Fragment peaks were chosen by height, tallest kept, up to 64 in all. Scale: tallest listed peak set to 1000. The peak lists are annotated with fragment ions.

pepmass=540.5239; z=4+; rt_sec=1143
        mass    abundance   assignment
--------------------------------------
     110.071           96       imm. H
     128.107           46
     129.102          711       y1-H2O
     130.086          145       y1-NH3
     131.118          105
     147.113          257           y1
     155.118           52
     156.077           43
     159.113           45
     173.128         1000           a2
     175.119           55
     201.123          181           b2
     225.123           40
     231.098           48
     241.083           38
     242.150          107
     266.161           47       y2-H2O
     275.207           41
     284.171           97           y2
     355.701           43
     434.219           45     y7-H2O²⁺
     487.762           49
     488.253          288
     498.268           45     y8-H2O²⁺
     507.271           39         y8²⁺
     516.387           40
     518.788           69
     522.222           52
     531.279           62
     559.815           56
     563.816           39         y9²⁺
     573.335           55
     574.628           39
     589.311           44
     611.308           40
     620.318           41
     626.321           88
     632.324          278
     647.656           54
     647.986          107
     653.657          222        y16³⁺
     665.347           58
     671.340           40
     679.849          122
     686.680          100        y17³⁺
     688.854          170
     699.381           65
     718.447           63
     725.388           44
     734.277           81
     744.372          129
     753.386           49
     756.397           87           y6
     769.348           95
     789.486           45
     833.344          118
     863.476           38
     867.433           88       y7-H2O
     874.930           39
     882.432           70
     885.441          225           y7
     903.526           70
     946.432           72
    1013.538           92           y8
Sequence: TVEM(+15.99)RDGEVIKESKQEHK
Match confidence: 90%
Close rivals: none
Mods: oxidation on M4 | Error: -1.1 ppm | Matched intensity: 51% | Bonds covered: 8 of 17 | Protein: Glial fibrillary acidic protein (GFAP, P14136) | Organism: Homo sapiens | Residues the ladder does not order: E3-V9, S13-E16

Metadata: This one is from Homo sapiens. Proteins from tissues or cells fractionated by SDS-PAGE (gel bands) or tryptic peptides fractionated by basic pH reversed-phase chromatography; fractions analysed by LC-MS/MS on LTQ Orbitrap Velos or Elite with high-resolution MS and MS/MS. Sample conditions: clinical group: histologically normal; time: adult; material: frontal cortex; extract: basic reversed-phase peptide fractionation; method: basic reversed-phase fractionation, LTQ Orbitrap Elite; fraction: 06. Enzyme used for proteolysis: trypsin. For these spectra the fragmentation method was HCD.